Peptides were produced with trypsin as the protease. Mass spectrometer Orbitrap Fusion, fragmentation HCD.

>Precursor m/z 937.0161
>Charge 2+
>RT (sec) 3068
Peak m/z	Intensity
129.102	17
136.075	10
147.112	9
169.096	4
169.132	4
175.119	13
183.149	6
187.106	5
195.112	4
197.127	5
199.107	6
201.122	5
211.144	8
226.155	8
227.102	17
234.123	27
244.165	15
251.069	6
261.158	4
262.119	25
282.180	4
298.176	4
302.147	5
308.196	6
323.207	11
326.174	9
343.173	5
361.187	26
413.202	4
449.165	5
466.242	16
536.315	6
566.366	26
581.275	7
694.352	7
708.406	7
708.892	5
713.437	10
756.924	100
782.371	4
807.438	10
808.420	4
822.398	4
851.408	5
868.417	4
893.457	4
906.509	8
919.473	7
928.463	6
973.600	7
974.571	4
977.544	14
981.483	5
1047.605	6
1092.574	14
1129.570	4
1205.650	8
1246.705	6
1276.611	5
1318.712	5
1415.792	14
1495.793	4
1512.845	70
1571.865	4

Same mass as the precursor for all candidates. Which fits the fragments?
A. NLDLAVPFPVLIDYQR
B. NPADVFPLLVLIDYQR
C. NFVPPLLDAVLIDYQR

Pick C, NFVPPLLDAVLIDYQR.

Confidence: secure
Peaks accounted for: 756.924 (y13++), 1512.845 (y13), 234.123 (a2), 361.187 (b3), 262.119 (b2), 466.242 (y3), 977.544 (y8), 1092.574 (y9), 1415.792 (y12), 175.119 (y1), 136.075 (Imm-Y), 807.438 (y6), 1205.650 (y10), 906.509 (y7), 211.144 (int. PL), 708.406 (y12++), 581.275 (y4), 694.352 (y5), 183.149 (int. PL-CO), 308.196 (int. PPL), 343.173 (b3-H2O), 197.127 (int. VP), 169.132 (int. VP-CO), 195.112 (int. PP)